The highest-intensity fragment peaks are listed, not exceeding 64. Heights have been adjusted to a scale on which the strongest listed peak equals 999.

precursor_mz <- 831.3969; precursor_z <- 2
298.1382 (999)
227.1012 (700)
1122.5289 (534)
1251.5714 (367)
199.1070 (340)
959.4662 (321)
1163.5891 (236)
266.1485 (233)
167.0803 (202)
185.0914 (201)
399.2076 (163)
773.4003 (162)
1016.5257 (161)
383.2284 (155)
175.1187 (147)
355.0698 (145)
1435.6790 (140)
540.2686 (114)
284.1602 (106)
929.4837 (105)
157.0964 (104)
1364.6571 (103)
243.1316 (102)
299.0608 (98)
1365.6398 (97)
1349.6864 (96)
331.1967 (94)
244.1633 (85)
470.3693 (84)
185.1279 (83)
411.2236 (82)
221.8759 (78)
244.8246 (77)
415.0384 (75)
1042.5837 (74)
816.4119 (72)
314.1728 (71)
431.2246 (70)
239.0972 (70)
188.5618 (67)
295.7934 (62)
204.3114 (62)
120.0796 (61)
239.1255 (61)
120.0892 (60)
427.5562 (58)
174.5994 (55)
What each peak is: [(175.1187, "y1+ +R"), (399.2076, "y3+ +SH"), (773.4003, "y6+ +NFI"), (959.4662, "y8+ +GE"), (1122.5289, "y9+ +Y"), (1251.5714, "y10+ +E"), (1364.6571, "y11+ +I"), (1435.6790, "y12+ +A"), (227.1012, "b2+ +PE"), (298.1382, "b3+ +A"), (411.2236, "b4+ +I"), (540.2686, "b5+ +E"), (199.1070, "a2+"), (383.2284, "a4+"), (185.1279, "int AI"), (243.1316, "int IE"), (314.1728, "int EAI"), (120.0796, "Imm-F")]
Peptide: PEAIEYGENFISHR, probability 99%
Mods: none | Formula: C74H108N20O24 | Monoisotopic mass: 1660.7845 Da | Precursor mass error: -3.2 ppm | Intensity explained: 61% | Bonds covered: 8 of 13 | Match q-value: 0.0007 | Peptide ends: one end was not made by the enzyme

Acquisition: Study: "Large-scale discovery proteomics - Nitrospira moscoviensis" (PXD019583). Origin (species): Nitrospira moscoviensis. Sample conditions: run type: fraction series; strain: M-1; genome: NZ_CP011801.1; material: cells; medium: NOB mineral salts medium with nitrite; setting: membrane bioreactor, steady state; extract: soluble protein fraction, high pH reversed-phase fractionated; fraction: high pH fraction 3. The proteins had been digested by trypsin. Instrument | Q Exactive.